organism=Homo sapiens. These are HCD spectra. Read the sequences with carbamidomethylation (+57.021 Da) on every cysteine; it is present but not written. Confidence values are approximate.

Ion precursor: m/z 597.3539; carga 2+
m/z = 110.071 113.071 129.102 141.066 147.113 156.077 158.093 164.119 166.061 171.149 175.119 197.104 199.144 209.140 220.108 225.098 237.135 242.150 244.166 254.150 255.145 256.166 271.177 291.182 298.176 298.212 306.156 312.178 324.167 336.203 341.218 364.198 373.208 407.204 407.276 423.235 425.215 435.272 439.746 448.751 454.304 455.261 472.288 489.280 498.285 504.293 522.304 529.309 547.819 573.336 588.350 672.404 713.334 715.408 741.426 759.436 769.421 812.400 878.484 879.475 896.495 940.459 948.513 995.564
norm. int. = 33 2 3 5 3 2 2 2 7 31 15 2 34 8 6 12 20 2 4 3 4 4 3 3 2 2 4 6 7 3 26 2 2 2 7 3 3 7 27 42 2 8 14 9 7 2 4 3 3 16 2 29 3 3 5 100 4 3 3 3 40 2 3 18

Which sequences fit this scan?
VVVHSVTPSLR
Certainty: almost certain, 99%

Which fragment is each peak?
ion	m/z
y7	759.436
y8²⁺	448.751
y8	896.495
b2	199.144
Imm-H	110.071
a2	171.149
y6	672.404
y8-H2O²⁺	439.746
int VH	237.135
y9	995.564
y5	573.336
y1	175.119
y4	472.288
int HS	225.098
y9-H2O²⁺	489.280
y4-NH3	455.261
int VH-CO	209.140
a4	407.276
b4	435.272
y9²⁺	498.285
int VHS	324.167
y7-H2O	741.426
b5	522.304
int VHS-H2O	306.156
int VVH	336.203
y10²⁺	547.819
y8-H2O	878.484
y2-NH3	271.177
int VVHS	423.235
y8-NH3	879.475
int HSVT	425.215
b5-H2O	504.293
b3	298.212
p-H2O²⁺	588.350
int VTP	298.176
y1-NH3	158.093
int HS-CO	197.104

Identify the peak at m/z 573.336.
The annotation at m/z 573.336 is y5, which stands for the last 5 residues (TPSLR), charge 1+.

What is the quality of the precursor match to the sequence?
Taking 597.3537 as the calculated m/z, the error equals +0.4 ppm.